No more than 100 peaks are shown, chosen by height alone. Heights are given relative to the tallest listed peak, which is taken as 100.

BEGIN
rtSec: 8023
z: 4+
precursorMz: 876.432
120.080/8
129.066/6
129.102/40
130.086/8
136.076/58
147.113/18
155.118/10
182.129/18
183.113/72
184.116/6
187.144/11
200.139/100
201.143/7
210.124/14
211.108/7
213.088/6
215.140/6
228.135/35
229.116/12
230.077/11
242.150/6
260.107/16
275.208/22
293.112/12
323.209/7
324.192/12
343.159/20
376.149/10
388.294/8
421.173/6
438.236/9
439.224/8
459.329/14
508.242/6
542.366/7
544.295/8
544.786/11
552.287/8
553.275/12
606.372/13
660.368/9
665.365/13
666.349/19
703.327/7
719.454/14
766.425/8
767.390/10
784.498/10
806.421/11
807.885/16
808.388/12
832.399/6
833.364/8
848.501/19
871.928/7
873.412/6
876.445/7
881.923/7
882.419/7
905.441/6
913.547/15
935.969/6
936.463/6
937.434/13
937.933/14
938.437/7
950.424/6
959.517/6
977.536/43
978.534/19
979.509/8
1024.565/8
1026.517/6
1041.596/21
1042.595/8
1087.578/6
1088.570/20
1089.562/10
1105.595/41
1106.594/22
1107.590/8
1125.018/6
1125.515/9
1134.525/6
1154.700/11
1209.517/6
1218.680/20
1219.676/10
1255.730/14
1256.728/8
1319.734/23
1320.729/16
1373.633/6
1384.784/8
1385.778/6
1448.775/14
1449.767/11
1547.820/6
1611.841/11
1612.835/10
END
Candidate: QVLDNLTM[Oxidation]EKSDLEMQYETLQEELM[Oxidation]ALKK
Conf.: 95%
Alternatives: QVLDNLTMEKSDLEM[Oxidation]QYETLQEELM[Oxidation]ALKK, 5%
Same sequence; the site is what is uncertain.
Mods: oxidation on M8 and oxidation on M25; Intensity explained: 76%; Protein: Keratin, type I cytoskeletal 9 (KRT9, P35527); Residues: 262-290; Observed mass: 3501.699 Da; Order taken from the database: Q1-V2, L3-E14, M15-Q16
Fragment matches under the best match:
129.102  y_1-H2O
130.086  y_1-NH3
136.076  imm Y
147.113  y_1
187.144  LT-CO internal
200.139  a_2
201.143  a_2 iso1
210.124  b_2-H2O
211.108  b_2-NH3
215.140  LT internal
228.135  b_2
230.077  DN internal
242.150  LQ internal
260.107  MQ internal
275.208  y_2
293.112  YE internal
323.209  b_3-H2O
324.192  b_3-NH3
343.159  LDN internal
388.294  y_3
421.173  QYE internal
438.236  b_4-H2O
439.224  b_4-NH3
459.329  y_4
542.366  y_5-CH4SO
544.295  y_9-H2O++
544.786  y_9-NH3++
552.287  b_5-H2O
606.372  y_5
660.368  y_11++
665.365  b_6-H2O
666.349  b_6-NH3
719.454  y_6
767.390  b_7-NH3
784.498  y_7-CH4SO
806.421  y_13++
807.885  b_14-H2O++
808.388  b_14-H2O++ iso1
848.501  y_7
871.928  prec-H2O++++
873.412  b_15-H2O++
935.969  y_15++
936.463  y_15++ iso1
937.434  b_16-H2O++
937.933  b_16-H2O++ iso1
938.437  b_16-H2O++ iso2
959.517  y_8-H2O
977.536  y_8
978.534  y_8 iso1
1041.596  y_9-CH4SO
1042.595  y_9-CH4SO iso1
1087.578  y_9-H2O
1088.570  y_9-NH3
1105.595  y_9
1106.594  y_9 iso1
1107.590  y_9 iso2
1134.525  b_19-NH3++
1218.680  y_10
1219.676  y_10 iso1
1255.730  y_11-CH4SO
1256.728  y_11-CH4SO iso1
1319.734  y_11
1320.729  y_11 iso1
1373.633  b_12-NH3
1448.775  y_12
1449.767  y_12 iso1
1611.841  y_13
1612.835  y_13 iso1

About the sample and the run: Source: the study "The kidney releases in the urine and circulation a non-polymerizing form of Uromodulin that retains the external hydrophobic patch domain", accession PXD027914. The biological source of the sample is Homo sapiens. The sample: material: urine; method: Orbitrap Exploris 480, FAIMS 3 compensation voltages, 180 min gradient. Proteins were subjected to digestion with trypsin. The fragmentation method was HCD.